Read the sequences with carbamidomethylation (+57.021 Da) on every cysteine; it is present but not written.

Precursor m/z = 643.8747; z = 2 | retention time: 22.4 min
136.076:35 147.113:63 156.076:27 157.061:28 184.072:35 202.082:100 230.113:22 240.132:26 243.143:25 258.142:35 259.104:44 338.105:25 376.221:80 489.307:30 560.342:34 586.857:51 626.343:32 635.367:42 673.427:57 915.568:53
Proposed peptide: NSGLNKLAITQK
Assignment confidence: 99%
Modified residues: none | Calculated mass: 1285.7354 Da | Intensity explained: 76% | Observed mass: 1285.735 Da
Ion assignments:
202.082	b_2
376.221	y_3
147.113	y_1
673.427	y_6
915.568	y_8
586.857	y_11^2
259.104	b_3
635.367	p-17^2
184.072	b_2-18
258.142	y_2-17
560.342	y_5
489.307	y_4
230.113	internal TQ

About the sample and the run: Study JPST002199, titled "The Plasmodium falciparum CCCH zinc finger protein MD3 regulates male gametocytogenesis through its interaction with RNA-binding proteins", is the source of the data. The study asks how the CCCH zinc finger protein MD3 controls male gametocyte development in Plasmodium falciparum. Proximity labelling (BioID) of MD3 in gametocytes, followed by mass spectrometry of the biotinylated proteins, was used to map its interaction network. Experimental condition: organism: Plasmodium falciparum. Digestion enzyme: trypsin. Fragmentation: HCD.